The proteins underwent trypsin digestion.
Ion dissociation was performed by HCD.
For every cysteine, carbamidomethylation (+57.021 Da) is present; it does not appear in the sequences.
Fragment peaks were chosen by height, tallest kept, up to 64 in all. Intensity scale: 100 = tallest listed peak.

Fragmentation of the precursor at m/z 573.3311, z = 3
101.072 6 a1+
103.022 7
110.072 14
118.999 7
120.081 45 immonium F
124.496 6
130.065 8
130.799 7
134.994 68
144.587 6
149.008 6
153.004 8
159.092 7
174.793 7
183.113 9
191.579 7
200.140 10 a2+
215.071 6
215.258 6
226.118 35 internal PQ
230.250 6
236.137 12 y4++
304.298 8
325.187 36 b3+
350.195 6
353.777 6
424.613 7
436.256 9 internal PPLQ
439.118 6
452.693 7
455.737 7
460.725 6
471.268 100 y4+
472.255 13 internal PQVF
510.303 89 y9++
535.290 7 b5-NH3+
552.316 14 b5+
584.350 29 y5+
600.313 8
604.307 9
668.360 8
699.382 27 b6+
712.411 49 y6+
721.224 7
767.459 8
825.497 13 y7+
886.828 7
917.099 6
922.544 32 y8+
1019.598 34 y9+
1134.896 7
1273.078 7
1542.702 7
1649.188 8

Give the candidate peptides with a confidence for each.
- QVPQVFPPLQIPQAR [98%]

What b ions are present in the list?
b3, b5 and b6.

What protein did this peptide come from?
Prospero homeobox protein 1 (PROX1, Q92786), residues 378 to 392.